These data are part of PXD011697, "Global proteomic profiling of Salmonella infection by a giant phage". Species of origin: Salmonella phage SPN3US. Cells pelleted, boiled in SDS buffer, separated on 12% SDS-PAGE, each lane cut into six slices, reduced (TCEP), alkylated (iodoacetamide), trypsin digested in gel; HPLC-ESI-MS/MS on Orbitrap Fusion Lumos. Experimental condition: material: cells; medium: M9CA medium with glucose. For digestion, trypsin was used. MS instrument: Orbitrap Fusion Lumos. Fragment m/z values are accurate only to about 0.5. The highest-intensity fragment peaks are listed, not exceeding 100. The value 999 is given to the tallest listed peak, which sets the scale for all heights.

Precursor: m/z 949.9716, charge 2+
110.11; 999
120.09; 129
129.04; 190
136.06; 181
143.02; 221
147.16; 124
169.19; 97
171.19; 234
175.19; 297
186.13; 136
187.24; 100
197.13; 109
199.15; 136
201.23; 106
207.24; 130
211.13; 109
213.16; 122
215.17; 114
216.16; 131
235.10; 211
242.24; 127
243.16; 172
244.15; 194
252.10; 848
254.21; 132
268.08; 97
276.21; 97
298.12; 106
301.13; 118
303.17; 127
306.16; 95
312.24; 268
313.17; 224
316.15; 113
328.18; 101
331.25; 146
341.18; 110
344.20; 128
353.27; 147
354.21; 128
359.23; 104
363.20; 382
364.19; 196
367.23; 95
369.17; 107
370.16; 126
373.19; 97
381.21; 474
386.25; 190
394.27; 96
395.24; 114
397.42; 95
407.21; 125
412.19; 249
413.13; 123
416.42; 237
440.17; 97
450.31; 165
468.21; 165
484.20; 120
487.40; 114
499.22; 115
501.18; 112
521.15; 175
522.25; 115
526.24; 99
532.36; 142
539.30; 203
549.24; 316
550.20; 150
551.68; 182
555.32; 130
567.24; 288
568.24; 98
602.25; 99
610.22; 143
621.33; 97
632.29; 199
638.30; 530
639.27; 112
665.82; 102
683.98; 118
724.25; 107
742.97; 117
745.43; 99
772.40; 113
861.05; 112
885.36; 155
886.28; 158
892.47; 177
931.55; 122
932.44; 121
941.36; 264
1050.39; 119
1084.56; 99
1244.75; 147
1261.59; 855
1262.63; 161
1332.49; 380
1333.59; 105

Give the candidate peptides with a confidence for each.
#1 HNESVAPNSAFLSELQR (99%)

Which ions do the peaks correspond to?
  175.19 y1
  303.17 y2
  632.29 y5
  745.43 y6
  892.47 y7
  1050.39 y9
  1261.59 y11
  1332.49 y12
  252.10 b2
  381.21 b3
  468.21 b4
  567.24 b5
  638.30 b6
  235.10 b2-NH3
  363.20 b3-H2O
  450.31 b4-H2O
  549.24 b5-H2O
  621.33 b6-NH3
  353.27 a3
  440.17 a4
  539.30 a5
  610.22 a6
  120.09 imm(F)
  568.24 b5 13C
  639.27 b6 13C
  1262.63 y11 13C
  1333.59 y12 13C